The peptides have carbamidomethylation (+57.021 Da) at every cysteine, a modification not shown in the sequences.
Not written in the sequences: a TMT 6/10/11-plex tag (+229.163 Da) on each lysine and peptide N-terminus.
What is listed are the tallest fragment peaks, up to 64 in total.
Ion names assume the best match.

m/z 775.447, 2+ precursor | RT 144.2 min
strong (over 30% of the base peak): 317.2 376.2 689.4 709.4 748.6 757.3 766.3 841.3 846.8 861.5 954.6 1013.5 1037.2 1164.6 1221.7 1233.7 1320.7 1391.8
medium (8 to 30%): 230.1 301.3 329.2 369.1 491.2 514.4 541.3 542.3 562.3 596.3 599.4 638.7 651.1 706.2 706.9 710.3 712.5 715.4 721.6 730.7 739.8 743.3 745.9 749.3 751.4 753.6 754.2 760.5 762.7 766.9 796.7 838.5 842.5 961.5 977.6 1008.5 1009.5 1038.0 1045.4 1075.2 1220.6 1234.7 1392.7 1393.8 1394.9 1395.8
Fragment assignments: 317.2 [b1]; 369.1 [y3-NH3]; 514.4 [a3]; 542.3 [b3]; 596.3 [y5]; 599.4 [b4]; 709.4 [y6]; 710.3 [y6 isotope]; 712.5 [b5]; 766.3 [prec-H2O 2+]; 838.5 [y7]; 841.3 [b6]; 954.6 [b7]; 1008.5 [y9]; 1009.5 [y9 isotope]; 1164.6 [b9]; 1233.7 [y11]; 1234.7 [y11 isotope]
Top hit: SPQGLELPLPNR
Reliability: 0.99
Modified residues: only the fixed ones; Intensity explained: 36%; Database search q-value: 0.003; Species: Mus musculus; Residues whose order the peaks leave open: P2-Q3, P8-L9, P10-R12

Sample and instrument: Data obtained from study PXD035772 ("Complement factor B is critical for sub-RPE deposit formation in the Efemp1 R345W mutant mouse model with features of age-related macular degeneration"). Species: Mus musculus. For digestion, trypsin was used. Peptides were fragmented with CID and the spectra were recorded on Orbitrap Fusion Lumos. The fragment scans are low resolution (about ±0.5 m/z).